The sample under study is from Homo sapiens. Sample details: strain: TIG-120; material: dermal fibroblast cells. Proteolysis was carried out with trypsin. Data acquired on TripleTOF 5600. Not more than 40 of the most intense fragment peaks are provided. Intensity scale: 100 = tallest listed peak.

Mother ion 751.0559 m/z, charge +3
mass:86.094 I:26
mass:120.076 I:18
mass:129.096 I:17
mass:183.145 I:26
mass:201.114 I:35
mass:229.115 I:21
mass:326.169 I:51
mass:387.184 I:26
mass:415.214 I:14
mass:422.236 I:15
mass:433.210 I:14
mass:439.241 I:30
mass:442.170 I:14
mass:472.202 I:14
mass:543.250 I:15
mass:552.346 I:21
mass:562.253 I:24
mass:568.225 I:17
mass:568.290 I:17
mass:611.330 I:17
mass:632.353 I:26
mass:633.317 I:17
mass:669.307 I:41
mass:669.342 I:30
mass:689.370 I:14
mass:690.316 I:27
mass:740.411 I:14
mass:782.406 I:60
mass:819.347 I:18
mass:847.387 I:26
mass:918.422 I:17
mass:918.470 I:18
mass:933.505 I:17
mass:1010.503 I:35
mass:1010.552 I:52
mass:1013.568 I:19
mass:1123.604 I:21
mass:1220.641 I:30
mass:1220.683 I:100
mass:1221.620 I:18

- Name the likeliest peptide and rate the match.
  - DLFGEVDAALPLDILTYEEK	near certain

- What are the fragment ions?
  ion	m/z
y6	782.41
y5	669.31
y8	1010.50
y10	1220.64
y7-H2O(2+)	439.24
immonium L/I	86.09
y3-H2O	387.18
b8	847.39
b5	562.25
y9	1123.60
b2	229.12
b9	918.42
b4	433.21

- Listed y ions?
  y5, y6, y8, y9 and y10.

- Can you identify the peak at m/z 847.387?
  m/z 847.387, ion b8, the first 8 residues (DLFGEVDA), charge 1+.